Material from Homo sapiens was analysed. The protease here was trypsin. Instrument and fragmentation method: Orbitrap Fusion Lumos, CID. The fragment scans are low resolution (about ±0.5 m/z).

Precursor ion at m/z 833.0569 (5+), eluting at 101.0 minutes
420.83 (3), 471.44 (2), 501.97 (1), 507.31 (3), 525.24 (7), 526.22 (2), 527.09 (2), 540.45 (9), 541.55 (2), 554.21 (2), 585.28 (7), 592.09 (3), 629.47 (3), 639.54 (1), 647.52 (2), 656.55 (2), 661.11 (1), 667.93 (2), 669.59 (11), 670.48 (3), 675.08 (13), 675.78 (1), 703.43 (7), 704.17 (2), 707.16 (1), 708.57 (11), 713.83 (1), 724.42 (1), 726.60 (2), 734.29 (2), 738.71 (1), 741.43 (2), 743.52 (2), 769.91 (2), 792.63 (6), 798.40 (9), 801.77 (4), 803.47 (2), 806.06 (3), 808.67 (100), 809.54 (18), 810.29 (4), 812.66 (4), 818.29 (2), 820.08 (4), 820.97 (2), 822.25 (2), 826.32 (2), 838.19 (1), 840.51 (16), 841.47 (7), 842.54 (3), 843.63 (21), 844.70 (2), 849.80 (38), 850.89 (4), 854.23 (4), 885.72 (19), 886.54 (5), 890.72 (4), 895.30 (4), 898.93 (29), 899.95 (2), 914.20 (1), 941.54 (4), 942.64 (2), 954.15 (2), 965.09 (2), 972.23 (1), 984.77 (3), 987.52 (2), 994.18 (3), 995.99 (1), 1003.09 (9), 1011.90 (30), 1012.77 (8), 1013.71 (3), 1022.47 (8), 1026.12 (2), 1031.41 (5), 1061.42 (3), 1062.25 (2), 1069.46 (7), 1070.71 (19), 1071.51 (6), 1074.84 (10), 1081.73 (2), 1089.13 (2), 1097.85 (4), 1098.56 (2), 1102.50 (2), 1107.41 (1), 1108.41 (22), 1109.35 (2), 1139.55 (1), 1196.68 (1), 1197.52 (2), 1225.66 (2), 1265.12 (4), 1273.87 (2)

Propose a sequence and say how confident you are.
[+229.1629]-ETPGRPPDPTGAPLPGPTGDPVK[+229.1629]PTSLETPSAPLLSR, very high

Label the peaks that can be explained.
y5 (585.28), y8 (840.51), y9 (941.54), y17++ (1011.90), y19++ (1097.85), y21+++ (798.40), y23+++ (849.80), b8++ (540.45), b14++ (808.67), b16++ (885.72), b18++ (984.77), b23+++ (898.93), y23-H2O+++ (843.63), y10 or b20++ (1070.71), y8 iso1 (841.47), y9 iso1 (942.64)

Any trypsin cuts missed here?
There are none.

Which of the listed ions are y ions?
y5, y8, y9, y17, y19, y21 and y23.

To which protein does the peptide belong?
Patatin-like phospholipase domain-containing protein 6 (PNPLA6, Q8IY17), residues 381 to 417.